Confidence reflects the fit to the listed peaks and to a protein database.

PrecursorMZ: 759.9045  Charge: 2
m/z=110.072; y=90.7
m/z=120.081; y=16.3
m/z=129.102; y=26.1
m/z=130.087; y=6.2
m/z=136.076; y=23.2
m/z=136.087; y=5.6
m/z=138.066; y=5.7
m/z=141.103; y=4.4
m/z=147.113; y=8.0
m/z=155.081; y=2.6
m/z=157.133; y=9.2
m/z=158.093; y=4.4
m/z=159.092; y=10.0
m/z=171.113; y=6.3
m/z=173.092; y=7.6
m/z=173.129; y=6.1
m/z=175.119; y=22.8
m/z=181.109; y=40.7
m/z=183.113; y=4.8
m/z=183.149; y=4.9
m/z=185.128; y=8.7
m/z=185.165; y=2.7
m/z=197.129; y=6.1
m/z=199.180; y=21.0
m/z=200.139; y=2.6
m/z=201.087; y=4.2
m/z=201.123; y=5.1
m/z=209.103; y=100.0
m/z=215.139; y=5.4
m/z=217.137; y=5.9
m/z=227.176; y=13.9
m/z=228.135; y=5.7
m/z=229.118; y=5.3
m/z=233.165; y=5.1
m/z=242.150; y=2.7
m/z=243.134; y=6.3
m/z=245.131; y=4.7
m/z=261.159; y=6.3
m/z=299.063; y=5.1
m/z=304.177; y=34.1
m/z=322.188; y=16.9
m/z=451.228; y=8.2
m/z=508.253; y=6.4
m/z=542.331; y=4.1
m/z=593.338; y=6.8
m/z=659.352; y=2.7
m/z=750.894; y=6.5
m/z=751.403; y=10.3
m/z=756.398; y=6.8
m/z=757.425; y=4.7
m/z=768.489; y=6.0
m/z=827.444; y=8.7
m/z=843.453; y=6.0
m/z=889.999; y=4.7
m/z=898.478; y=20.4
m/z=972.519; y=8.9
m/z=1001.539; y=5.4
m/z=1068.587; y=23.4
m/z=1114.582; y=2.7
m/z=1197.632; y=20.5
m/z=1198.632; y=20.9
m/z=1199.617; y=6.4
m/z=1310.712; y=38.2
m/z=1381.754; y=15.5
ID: HALEGIAAYYAALR
Probability correct: 0.99
Could also be: none found
Formula: C70H107N19O19; Monoisotopic mass: 1517.7991 Da; Precursor mass error: -3.0 ppm; Share of listed intensity explained: 69%; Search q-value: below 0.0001; Observed mass: 1517.794 Da; Stretches of unproven order: Y10-L13
Ion assignments:
  110.072 imm H
  136.076 imm Y
  157.133 internal AL-CO
  158.093 y(1)-NH3
  171.113 internal GI
  175.119 y(1)
  181.109 a(2)
  185.128 internal AL
  209.103 b(2)
  215.139 internal LE-CO
  242.150 internal GIA
  243.134 internal LE
  304.177 b(3)-H2O
  322.188 b(3)
  451.228 b(4)
  508.253 b(5)
  593.338 y(5)
  750.894 parent-H2O²⁺
  751.403 parent-NH3²⁺
  756.398 y(6)
  827.444 y(7)
  898.478 y(8)
  1068.587 y(10)
  1197.632 y(11)
  1198.632 y(11)+i
  1310.712 y(12)
  1381.754 y(13)

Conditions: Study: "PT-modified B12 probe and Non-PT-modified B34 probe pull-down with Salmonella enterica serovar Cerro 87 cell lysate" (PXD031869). In terms of species, the sample is from Salmonella enterica subsp. enterica serovar Cerro. Experimental condition: strain: Cerro 87; material: cell lysate pull-down; medium: LB; treatment: PT-modified DNA probe B12 pull-down. The digesting enzyme was trypsin. The instrument was Q Exactive.